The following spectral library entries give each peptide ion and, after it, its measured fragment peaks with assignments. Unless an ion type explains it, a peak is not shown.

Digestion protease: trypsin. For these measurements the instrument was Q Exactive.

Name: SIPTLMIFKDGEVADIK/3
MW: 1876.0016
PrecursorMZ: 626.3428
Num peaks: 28
129.103 33 y1-H2O
130.086 8 y1-NH3
147.113 18 y1
173.129 100 a2
201.124 19 b2
260.197 37 y2
294.182 10 int IPT-H2O
312.195 14 int IPT
346.179 3 int TLM
375.226 3 y3
443.234 17 int PTLM
446.262 6 y4
545.332 6 y5
556.321 9 int PTLMI
559.638 19 y15+++
617.844 3 y11++
683.363 9 y12++
683.859 10 y12++ iso1
713.389 3 y7-H2O
731.399 7 y7
739.903 20 y13++
790.424 21 y14++
838.951 28 y15++
846.423 21 y8
974.525 9 y9
1121.583 21 y10
1234.685 10 y11
1365.714 3 y12
P(correct): 99%

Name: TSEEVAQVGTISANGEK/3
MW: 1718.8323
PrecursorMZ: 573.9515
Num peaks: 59
129.103 9 y1-H2O
130.086 4 y1-NH3
131.082 4 int GT-CO
147.113 7 y1
157.097 3 int VG
159.078 5 int GT
161.093 29 a2
171.077 12 b2-H2O
171.113 4 int VA
183.114 6 int IS-H2O
189.088 31 b2
199.073 3 int SE-H2O
200.104 22 int AQ
200.140 3 int QV-CO
201.124 8 int IS
217.083 9 int SE
228.135 3 int QV
229.120 4 int EV
241.082 5 int EE-H2O
258.145 4 y2-H2O
259.094 16 int EE
299.172 13 int VAQ
300.121 14 b3-H2O
318.130 5 b3
328.116 3 int SEE-H2O
333.178 11 y3
340.152 9 int EEV-H2O
346.125 11 int SEE
358.163 10 int EEV
359.692 4 y7++
401.212 6 y8-H2O++
429.723 10 y9-H2O++
445.191 5 int SEEV
447.174 19 b4
447.224 14 y4
479.255 4 y10-H2O++
501.230 3 y5-NH3
518.260 31 y5
528.230 9 b5-H2O
543.286 5 y11-H2O++
546.242 26 b5
578.801 4 y12-H2O++
587.278 3 y6-H2O
588.268 5 y6-NH3
589.281 4 a6
599.271 10 b6-H2O
605.292 100 y6
617.278 20 b6
718.376 30 y7
727.330 8 b7-H2O
745.337 21 b7
819.424 23 y8
844.411 4 b8
858.435 45 y9-H2O
876.446 59 y9
957.502 27 y10-H2O
975.514 16 y10
1085.567 3 y11-H2O
1156.602 7 y12-H2O
P(correct): 99%

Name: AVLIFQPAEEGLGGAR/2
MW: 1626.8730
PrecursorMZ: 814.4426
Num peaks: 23
120.081 14 imm. F
143.118 3 a2
171.114 23 b2
175.119 9 y1
199.181 9 int LI-CO
227.177 2 int LI
246.156 2 y2
261.161 3 int IF
276.136 8 int FQ
284.199 52 b3
299.170 2 int LGGA
369.287 3 a4
397.284 13 b4
478.744 3 y10++
530.307 8 y6
544.359 3 b5
659.358 3 y7
788.386 3 y8
956.484 100 y10
1067.520 10 y11-NH3
1084.536 19 y11
1231.616 51 y12
1344.698 8 y13
P(correct): 99%